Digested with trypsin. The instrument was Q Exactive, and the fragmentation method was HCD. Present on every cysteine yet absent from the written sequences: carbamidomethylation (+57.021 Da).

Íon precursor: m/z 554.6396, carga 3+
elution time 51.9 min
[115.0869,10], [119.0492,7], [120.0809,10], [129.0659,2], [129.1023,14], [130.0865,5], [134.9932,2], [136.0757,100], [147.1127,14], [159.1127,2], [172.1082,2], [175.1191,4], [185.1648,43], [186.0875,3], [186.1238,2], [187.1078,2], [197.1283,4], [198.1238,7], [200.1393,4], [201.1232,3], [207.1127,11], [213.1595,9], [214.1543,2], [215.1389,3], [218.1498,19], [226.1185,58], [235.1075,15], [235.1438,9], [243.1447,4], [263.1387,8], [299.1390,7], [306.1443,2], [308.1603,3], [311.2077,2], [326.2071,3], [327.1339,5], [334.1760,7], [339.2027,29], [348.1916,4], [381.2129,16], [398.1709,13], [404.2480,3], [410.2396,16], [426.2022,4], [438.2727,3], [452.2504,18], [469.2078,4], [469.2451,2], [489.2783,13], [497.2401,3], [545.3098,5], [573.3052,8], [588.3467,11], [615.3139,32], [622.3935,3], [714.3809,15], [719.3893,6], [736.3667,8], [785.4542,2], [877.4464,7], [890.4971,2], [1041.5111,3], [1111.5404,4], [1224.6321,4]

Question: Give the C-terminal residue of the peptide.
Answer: Residue: lysine (K).

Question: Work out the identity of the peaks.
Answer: y1 +K at 147.1127, y2 +A at 218.1498, y3 +Y at 381.2129, y4 +A at 452.2504, y5 +Y at 615.3139, y5 2+ at 308.1603, y6 +V at 714.3809, y7 +Y at 877.4464, y9 +AY at 1111.5404, y10 +I at 1224.6321, b2 +LV at 213.1595, b4 +PQ at 438.2727, b6 +IA at 622.3935, b7 +Y at 785.4542, y1-H2O at 129.1023, y1-NH3 at 130.0865, y2-H2O at 200.1393, y2-NH3 at 201.1232, a2 at 185.1648, int. VP at 197.1283, int. PQ-CO at 198.1238, int. AY-CO at 207.1127, int. PQ at 226.1185, int. AY at 235.1075, int. YV-CO at 235.1438, int. YV at 263.1387, int. YY-CO at 299.1390, int. AYA at 306.1443, int. YY at 327.1339, int. VYA at 334.1760, int. PQI at 339.2027, int. IAY at 348.1916, int. AYY at 398.1709, int. PQIA at 410.2396, int. YYV at 426.2022, int. YAYA at 469.2078, int. AYYV at 497.2401, int. PQIAY at 573.3052, int. PQIAYY at 736.3667, imm. Y at 136.0757

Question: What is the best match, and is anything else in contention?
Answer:
  LVPQIAYYVYAYAK (prob. 0.99)

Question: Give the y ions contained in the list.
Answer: y1, y2, y3, y4, y5, y6, y7, y9 and y10.

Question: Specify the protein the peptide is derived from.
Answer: Threonine synthase (thrC, C7GDG6), residues 234 to 247.